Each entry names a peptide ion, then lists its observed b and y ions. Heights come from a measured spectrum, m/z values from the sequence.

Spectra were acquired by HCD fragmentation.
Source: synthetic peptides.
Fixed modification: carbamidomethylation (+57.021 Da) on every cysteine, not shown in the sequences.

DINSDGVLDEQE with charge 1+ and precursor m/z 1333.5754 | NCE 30
148.060 170 y1
229.118 679 b2
276.119 440 y2
343.161 829 b3
430.193 380 b4
520.189 190 y4
545.220 250 b5
602.242 739 b6
633.273 340 y5
701.310 999 b7
814.394 190 b8
991.421 180 y9

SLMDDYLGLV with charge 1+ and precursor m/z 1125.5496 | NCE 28
201.123 290 b2
332.164 183 b3
447.191 365 b4
562.218 698 b5
725.281 999 b6
838.365 462 b7
895.387 806 b8
1008.471 462 b9

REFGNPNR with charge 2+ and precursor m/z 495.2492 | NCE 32
175.119 709 y1
286.151 190 b2
386.215 190 y3
557.279 220 y5
604.284 999 b5
704.347 320 y6
815.379 519 b7
833.390 599 y7

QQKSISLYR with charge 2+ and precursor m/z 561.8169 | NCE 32
175.119 349 y1
257.124 63 b2
338.182 79 y2
433.758 95 y7²⁺
451.266 63 y3
538.298 491 y4
651.382 333 y5
738.414 999 y6
866.509 729 y7
994.568 48 y8

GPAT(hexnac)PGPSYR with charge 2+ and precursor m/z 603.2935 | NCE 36
155.081 160 b2
175.119 50 y1
226.119 140 b3
338.182 10 y2
338.674 70 y6²⁺
522.267 80 y4
579.289 70 y5
676.341 999 y6

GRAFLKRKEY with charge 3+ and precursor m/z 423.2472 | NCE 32
182.081 769 y1
214.130 200 b2
285.167 290 b3
415.261 300 b7²⁺
432.235 999 b4
439.219 100 y3
479.309 999 b8²⁺
527.806 120 y8²⁺
543.830 609 b9²⁺
545.319 290 b5
595.320 410 y4
673.414 180 b6
723.415 480 y5
836.499 130 y6